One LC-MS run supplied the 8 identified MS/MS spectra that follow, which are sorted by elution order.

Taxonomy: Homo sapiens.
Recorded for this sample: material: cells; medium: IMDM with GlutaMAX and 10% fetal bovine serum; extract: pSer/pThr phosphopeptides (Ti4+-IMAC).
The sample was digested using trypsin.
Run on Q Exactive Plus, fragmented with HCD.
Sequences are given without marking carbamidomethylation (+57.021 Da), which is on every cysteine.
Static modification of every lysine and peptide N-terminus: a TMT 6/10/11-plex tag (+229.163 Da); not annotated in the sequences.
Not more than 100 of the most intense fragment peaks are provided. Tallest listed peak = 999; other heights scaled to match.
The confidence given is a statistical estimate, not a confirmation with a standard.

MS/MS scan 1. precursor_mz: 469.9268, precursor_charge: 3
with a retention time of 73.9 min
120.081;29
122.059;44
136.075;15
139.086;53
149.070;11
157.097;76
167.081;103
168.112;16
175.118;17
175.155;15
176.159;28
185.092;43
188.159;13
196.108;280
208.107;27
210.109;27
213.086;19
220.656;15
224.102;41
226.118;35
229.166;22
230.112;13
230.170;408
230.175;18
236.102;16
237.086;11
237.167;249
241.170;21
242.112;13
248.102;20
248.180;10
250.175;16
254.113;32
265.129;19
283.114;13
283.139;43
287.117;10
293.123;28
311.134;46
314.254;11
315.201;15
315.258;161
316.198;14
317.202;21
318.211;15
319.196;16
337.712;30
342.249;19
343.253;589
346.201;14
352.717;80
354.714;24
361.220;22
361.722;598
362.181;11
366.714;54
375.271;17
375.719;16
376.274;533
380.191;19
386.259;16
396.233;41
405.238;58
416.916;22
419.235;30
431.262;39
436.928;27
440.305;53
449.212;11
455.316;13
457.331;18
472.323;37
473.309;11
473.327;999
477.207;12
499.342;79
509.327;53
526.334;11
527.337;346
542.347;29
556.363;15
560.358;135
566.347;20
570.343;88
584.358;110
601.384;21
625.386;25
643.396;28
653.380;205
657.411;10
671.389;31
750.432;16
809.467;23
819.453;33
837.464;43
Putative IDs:
- LPSGS(ph)PSPK | 99%
Source protein: Ubiquitin carboxyl-terminal hydrolase 36 (USP36, Q9P275)
Peak assignments:
ion	m/z
int PS-CO	157.097
int PS-H2O	167.081
int PS	185.092
int PSG-H2O	224.102
whole tag	230.170
y2++	237.167
int PSG	242.112
a1	315.258
b1	343.253
y1	376.274
b2	440.305
y2-H2O	455.316
y2	473.327
a3	499.342
b3-H2O	509.327
b3	527.337
y3-H2O	542.347
a4	556.363
y3	560.358
b4-H2O	566.347
b4	584.358
b5-H3PO4	653.380
y4	657.411
b6-H3PO4	750.432
b7-H3PO4	837.464

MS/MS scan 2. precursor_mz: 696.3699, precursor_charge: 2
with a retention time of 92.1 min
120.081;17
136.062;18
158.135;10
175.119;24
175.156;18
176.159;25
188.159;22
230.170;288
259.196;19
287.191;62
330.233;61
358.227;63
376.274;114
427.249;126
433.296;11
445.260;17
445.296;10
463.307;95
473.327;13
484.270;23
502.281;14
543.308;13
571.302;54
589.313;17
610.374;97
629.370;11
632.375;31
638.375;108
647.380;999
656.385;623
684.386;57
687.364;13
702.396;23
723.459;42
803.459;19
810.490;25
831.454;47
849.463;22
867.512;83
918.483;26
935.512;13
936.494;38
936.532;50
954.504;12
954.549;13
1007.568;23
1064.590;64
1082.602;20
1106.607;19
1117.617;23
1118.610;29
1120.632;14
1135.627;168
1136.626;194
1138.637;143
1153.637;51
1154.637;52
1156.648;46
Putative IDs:
- GAS(ph)GSIFSK | 85%
- GASGS(ph)IFSK | 15%
The doubt is over which residue is modified.
Source protein: Serine/threonine-protein kinase MARK2 (MARK2, Q7KZI7)
Peak assignments (best match):
ion	m/z
imm(F)	120.081
whole tag	230.170
a1	259.196
b1	287.191
a2	330.233
b2	358.227
y1	376.274
b3-H3PO4	427.249
y2-H2O	445.296
y2	463.307
b4-H3PO4	484.270
b5-H3PO4	571.302
y3	610.374
precursor-H3PO4++	647.380
b6-H3PO4	684.386
precursor-H2O++	687.364
y4	723.459
y5	810.490
b7-H3PO4	831.454
y6	867.512
b8-H3PO4	918.483
y7-H3PO4	936.532
y8-H3PO4	1007.568

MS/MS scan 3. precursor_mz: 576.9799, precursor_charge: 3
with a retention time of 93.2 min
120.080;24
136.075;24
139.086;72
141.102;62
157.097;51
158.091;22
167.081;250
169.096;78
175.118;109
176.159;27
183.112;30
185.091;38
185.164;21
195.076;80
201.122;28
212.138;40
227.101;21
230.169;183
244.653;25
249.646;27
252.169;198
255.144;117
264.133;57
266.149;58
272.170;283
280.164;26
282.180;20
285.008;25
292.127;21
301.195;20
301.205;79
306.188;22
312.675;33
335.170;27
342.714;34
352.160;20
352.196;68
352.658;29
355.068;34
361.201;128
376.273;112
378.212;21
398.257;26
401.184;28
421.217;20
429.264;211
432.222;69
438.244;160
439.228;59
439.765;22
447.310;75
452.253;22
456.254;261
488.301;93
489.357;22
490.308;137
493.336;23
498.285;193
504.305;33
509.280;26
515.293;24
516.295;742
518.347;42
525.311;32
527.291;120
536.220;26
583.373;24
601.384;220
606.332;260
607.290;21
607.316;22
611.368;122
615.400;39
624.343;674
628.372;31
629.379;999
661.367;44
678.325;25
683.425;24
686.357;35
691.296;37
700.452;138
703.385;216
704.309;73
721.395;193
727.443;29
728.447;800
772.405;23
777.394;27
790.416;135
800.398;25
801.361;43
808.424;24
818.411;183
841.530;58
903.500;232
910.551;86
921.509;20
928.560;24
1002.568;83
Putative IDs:
- AQSLVIS(ph)PPAPSPR | 98%
Source protein: Proliferation marker protein Ki-67 (MKI67, P46013)
Peak assignments:
ion	m/z
int PA-CO	141.102
int PS-CO	157.097
y1-NH3	158.091
int PS-H2O	167.081
int PA	169.096
y1	175.118
int SL-H2O	183.112
int PS	185.091
int SL	201.122
whole tag	230.169
y2-NH3	255.144
int PPA	266.149
y2	272.170
b1	301.205
y6++	312.675
y7-H2O++	352.196
y7++	361.201
b2	429.264
y4-H2O	438.244
y4-NH3	439.228
y9-H3PO4++	452.253
y4	456.254
a3	488.301
b3-H2O	498.285
y5-H2O	509.280
b3	516.295
y5	527.291
a4	601.384
y6-H2O	606.332
y11++	607.316
b4-H2O	611.368
y6	624.343
b4	629.379
a5	700.452
y7-H2O	703.385
y7	721.395
b5	728.447
y8-H3PO4	790.416
b6	841.530
y9-H3PO4	903.500
b7-H3PO4	910.551
y10-H3PO4	1002.568

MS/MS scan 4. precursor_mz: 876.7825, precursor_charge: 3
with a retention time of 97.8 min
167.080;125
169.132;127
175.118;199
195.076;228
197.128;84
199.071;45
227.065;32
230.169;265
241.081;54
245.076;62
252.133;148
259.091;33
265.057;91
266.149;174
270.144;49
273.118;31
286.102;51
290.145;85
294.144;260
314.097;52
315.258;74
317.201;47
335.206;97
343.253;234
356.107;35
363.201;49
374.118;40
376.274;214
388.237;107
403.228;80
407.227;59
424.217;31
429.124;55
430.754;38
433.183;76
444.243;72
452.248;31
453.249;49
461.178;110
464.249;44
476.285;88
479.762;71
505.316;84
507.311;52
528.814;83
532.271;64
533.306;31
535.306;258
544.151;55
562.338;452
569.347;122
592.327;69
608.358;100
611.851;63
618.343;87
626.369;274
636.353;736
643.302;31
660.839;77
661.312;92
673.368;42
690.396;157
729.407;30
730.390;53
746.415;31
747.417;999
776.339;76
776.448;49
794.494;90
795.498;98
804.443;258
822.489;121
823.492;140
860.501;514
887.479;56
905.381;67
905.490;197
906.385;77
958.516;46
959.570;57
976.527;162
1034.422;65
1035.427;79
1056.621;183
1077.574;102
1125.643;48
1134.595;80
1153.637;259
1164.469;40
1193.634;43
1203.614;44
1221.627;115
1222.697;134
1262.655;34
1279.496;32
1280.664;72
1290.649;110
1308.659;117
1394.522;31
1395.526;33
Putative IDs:
- SAFTPATATGSSPS(ph)PVLGQGEK | 99%
Source protein: Intersectin-1 (ITSN1, Q15811)
Peak assignments:
ion	m/z
int PV-CO	169.132
int PV	197.128
whole tag	230.169
int TPA-H2O	252.133
int PS(ph)	265.057
int TPA	270.144
b1	317.201
y1	376.274
b2	388.237
y6++	430.754
int PS(ph)PV	461.178
y2	505.316
a3	507.311
y8++	528.814
b3	535.306
y3	562.338
a4	608.358
y10-H3PO4++	611.851
b4-H2O	618.343
b4	636.353
y10++	660.839
y4-NH3	673.368
y4	690.396
y5-H2O	729.407
y5-NH3	730.390
y5	747.417
a6	776.448
b6	804.443
y6	860.501
b7-H2O	887.479
b7	905.490
b8-H2O	958.516
y7	959.570
b8	976.527
y8	1056.621
b9	1077.574
y9-H3PO4	1125.643
b10	1134.595
a11	1193.634
b11-H2O	1203.614
b11	1221.627
y10-H3PO4	1222.697
a12	1280.664
b12-H2O	1290.649
b12	1308.659

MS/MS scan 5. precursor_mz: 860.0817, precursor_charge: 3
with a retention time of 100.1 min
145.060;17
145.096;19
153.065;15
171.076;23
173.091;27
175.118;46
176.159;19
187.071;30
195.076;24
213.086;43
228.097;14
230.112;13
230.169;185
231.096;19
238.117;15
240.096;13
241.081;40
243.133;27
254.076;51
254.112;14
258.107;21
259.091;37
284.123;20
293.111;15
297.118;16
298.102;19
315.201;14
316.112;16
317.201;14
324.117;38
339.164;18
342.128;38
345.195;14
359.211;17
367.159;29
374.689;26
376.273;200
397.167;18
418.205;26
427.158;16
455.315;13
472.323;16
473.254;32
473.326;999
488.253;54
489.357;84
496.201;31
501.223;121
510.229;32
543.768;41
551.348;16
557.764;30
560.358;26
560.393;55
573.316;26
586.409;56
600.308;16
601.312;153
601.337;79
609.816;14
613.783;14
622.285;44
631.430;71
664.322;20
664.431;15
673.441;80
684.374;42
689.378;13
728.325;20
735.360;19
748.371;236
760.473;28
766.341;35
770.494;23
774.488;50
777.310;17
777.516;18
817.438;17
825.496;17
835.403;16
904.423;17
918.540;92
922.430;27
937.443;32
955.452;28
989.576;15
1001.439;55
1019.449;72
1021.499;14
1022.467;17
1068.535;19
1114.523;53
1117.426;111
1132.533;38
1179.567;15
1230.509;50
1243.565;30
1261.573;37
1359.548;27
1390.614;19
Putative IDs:
- EELM(ox)SS(ph)DLEETAGSTSIPK | 98%
Source protein: Nucleolar protein 56 (NOP56, O00567)
Peak assignments:
ion	m/z
int GS	145.060
int TA-CO	145.096
int TA	173.091
int ET-H2O	213.086
int TAG	230.112
whole tag	230.169
int ET	231.096
int EE-H2O	241.081
int EL	243.133
int EE	259.091
b1	359.211
y1	376.273
y2-H2O	455.315
y2	473.326
b2	488.253
y3	586.409
b3	601.337
y4	673.441
b4-CH4SO	684.374
b4	748.371
y5	774.488
b5	835.403
b6-H3PO4	904.423
y7	918.540
y8	989.576
b7-H3PO4	1019.449
b7	1117.426
b8-H3PO4	1132.533
b8	1230.509
b9-H3PO4	1261.573
b9	1359.548
b10-H3PO4	1390.614

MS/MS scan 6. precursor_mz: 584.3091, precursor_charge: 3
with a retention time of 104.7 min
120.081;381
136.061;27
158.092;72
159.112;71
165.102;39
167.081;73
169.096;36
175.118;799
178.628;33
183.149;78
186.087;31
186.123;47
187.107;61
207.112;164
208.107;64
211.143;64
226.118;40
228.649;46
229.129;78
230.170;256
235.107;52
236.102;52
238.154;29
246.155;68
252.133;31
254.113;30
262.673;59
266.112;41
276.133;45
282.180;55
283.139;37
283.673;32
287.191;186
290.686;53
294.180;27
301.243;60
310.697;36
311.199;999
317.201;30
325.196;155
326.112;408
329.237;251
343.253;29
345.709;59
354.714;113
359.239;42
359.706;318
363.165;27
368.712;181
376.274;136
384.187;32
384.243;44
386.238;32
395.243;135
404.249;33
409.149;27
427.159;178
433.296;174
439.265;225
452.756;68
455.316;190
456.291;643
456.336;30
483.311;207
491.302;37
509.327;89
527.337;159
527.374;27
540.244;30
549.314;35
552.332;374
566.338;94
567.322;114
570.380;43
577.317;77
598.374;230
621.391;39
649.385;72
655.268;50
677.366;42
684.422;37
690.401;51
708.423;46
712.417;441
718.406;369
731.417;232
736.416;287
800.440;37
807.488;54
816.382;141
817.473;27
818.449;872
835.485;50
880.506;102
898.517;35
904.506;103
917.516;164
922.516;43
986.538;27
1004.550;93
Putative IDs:
- GPVS(ph)PSVSFQPLAR | 99%
Source protein: Mitochondrial antiviral-signaling protein (MAVS, Q7Z434)
Peak assignments:
ion	m/z
imm(F)	120.081
y1-NH3	158.092
int SV-CO	159.112
int SV-H2O	169.096
y1	175.118
int PL-CO	183.149
int SV	187.107
int SF-CO	207.112
int PL	211.143
int QP	226.118
y4++	228.649
y2-NH3	229.129
whole tag	230.170
int SF	235.107
y2	246.155
int FQ	276.133
int PLA	282.180
b1	287.191
y3	359.239
int SFQ	363.165
b2	384.243
y4-NH3	439.265
a3	455.316
y4	456.291
b3	483.311
b4-H3PO4	552.332
y5-NH3	567.322
b5-H3PO4	649.385
y6	731.417
b6-H3PO4	736.416
y7-H2O	800.440
b6-H2O	816.382
y7	818.449
b7-H3PO4	835.485
y8	917.516
b8-H3PO4	922.516
y9-H2O	986.538
y9	1004.550

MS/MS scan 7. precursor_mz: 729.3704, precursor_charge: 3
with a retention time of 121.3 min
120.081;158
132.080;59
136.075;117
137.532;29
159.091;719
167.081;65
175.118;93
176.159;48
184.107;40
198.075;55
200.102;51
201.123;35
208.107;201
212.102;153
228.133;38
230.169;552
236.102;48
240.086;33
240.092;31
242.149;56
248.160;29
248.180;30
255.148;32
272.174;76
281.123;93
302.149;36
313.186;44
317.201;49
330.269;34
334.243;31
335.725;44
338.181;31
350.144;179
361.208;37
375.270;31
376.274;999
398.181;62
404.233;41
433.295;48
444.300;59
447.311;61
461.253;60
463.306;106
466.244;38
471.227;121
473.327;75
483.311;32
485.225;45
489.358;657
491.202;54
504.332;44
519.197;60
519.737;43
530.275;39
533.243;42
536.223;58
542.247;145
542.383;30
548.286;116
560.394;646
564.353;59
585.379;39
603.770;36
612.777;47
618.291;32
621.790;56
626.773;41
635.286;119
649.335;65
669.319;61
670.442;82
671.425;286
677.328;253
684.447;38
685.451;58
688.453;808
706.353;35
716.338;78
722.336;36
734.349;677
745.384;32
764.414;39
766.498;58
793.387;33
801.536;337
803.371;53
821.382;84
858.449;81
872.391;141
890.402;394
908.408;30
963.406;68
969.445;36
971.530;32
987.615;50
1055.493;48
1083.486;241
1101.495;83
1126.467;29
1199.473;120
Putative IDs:
- SSGSEGSS(ph)PNWLQALK | 98%
Source protein: 182 kDa tankyrase-1-binding protein (TNKS1BP1, Q9C0C2)
Peak assignments:
ion	m/z
imm(W)	159.091
int PN-CO	184.107
int QA	200.102
int PN	212.102
whole tag	230.169
int LQ	242.149
int LQA	313.186
b1	317.201
y1	376.274
int PNW	398.181
b2	404.233
b3	461.253
y2	489.358
b4-H2O	530.275
y3-H2O	542.383
b4	548.286
y3	560.394
a5	649.335
y4-H2O	670.442
y4-NH3	671.425
b5	677.328
y4	688.453
a6	706.353
b6-H2O	716.338
b6	734.349
a7	793.387
y5	801.536
b7-H2O	803.371
b7	821.382
b8-H3PO4	890.402
y6	987.615
b10-H3PO4	1101.495
b10	1199.473

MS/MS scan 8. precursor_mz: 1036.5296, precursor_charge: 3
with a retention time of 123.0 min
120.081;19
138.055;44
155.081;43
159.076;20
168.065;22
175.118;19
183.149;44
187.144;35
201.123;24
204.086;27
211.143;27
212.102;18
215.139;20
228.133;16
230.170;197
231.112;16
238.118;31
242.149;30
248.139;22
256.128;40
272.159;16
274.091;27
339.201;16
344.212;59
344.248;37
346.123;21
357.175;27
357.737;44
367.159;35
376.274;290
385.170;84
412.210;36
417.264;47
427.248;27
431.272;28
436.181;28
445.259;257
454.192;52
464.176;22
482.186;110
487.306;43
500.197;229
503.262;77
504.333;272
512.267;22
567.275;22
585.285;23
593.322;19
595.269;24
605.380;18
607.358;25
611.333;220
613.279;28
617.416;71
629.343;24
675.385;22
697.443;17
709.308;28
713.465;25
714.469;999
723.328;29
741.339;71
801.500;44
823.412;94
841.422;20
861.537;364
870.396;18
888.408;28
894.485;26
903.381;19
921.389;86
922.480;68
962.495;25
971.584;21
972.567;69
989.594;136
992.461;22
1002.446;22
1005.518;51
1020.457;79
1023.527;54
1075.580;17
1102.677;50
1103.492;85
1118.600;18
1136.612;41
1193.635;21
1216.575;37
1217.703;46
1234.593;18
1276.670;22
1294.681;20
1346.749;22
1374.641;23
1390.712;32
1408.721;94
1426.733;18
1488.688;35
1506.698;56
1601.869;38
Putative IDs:
- NTPS(ph)PDVTLGTNPGTEDIQFPIQK | 98%
Source protein: SURP and G-patch domain-containing protein 2 (SUGP2, Q8IX01)
Peak assignments:
ion	m/z
imm(F)	120.081
int PG	155.081
int GT	159.076
int PI-CO	183.149
int TL-CO	187.144
int VT	201.123
int PI	211.143
int NP	212.102
int TL	215.139
whole tag	230.170
int PGT-H2O	238.118
int IQ	242.149
int PGT	256.128
int TLG	272.159
int PIQ	339.201
b1	344.212
int TED	346.123
int DIQ	357.175
y4++	357.737
y1	376.274
int PGTE	385.170
a2	417.264
b2-H2O	427.248
y5++	431.272
b2	445.259
y2-NH3	487.306
int PGTED	500.197
y2	504.333
b4-H3PO4	611.333
int PGTEDI	613.279
y3	617.416
y4-NH3	697.443
b4	709.308
y4	714.469
b6-H3PO4	823.412
y5	861.537
b6-H2O	903.381
b6	921.389
b7-H3PO4	922.480
y6-NH3	972.567
y6	989.594
a7	992.461
b7-H2O	1002.446
b7	1020.457
b8-H3PO4	1023.527
y7	1102.677
b8-H2O	1103.492
b9-H3PO4	1136.612
b10-H3PO4	1193.635
b9-H2O	1216.575
y8	1217.703
b9	1234.593
b11-H3PO4	1294.681
y9	1346.749
b11-H2O	1374.641
b12-H3PO4	1408.721
b12-H2O	1488.688
b12	1506.698
y12	1601.869